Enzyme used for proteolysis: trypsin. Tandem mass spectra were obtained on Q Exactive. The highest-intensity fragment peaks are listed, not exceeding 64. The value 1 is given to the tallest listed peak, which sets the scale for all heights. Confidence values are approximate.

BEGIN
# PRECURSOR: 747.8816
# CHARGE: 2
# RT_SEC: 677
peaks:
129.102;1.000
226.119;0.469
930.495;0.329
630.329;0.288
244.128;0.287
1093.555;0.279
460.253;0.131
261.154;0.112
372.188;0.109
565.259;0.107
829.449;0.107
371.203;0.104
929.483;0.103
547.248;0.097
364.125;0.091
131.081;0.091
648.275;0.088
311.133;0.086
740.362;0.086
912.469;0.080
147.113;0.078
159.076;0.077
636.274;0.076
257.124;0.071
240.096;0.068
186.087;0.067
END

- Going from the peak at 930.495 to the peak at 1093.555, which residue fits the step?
  The spacing of 163.060 matches tyrosine (Y), whose residue mass is 163.063.

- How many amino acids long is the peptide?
  13 residues.

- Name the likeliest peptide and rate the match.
  SADKYTLQQAQNK (confidence 0.99)

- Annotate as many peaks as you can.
  y(1)-H2O = 129.102, y(8) = 930.495, y(2)-NH3 = 244.128, y(9) = 1093.555, y(4) = 460.253, y(2) = 261.154, y(3)-NH3 = 372.188, b(5) = 565.259, y(7) = 829.449, y(3)-H2O = 371.203, b(5)-H2O = 547.248, a(2) = 131.081, y(1) = 147.113, b(2) = 159.076, internal QQ = 257.124

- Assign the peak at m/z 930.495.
  Ion y(8) is the peak at m/z 930.495: the last 8 residues (TLQQAQNK), charge 1+.